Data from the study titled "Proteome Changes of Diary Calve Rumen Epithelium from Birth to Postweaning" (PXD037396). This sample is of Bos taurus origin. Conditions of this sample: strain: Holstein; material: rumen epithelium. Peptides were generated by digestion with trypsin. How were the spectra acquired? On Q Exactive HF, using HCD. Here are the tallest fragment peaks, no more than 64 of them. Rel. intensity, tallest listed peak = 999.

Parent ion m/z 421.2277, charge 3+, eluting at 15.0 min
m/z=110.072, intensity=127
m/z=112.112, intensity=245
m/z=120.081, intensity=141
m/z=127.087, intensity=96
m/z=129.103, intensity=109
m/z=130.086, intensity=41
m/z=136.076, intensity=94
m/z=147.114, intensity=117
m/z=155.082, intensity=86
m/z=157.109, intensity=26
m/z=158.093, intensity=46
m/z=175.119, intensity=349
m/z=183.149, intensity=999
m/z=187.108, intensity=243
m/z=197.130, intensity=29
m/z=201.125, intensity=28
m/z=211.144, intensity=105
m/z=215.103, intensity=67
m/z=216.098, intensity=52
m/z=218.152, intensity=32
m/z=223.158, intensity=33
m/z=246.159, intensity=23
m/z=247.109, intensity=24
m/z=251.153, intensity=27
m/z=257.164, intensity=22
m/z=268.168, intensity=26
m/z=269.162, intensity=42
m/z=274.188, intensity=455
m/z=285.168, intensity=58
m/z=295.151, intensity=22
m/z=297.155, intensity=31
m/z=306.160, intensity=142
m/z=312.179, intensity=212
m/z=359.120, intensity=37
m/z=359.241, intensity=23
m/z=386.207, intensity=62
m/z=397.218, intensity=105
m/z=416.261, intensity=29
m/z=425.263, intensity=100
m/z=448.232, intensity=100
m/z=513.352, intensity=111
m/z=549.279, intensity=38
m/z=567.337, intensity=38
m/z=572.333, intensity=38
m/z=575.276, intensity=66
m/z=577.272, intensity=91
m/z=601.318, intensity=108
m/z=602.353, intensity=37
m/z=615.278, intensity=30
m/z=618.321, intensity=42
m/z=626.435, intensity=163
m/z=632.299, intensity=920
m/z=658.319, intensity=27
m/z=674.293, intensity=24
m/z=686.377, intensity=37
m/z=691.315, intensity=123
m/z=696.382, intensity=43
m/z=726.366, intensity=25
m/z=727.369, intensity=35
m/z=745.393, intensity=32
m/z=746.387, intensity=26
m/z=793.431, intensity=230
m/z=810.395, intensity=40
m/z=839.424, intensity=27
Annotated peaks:
ion	m/z
y1+ +R	175.119
y2+ +A	246.159
y3+ +L	359.241
y5+ +AH	567.337
y6+ +E	696.382
y7+ +P	793.431
y7++	397.218
b2+ +GP	155.082
y1-H2O+	157.109
y1-NH3+	158.093
a2+	127.087
immonium H	110.072
Best match: GPGGTVPEAHLAR [99%]
Mods: none
Elemental formula: C54H88N18O17
Error: +3.0 ppm
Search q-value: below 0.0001
Precursor neutral mass: 1260.661 Da
Residues whose order the peaks leave open: G1-P2, G3-V6, A9-H10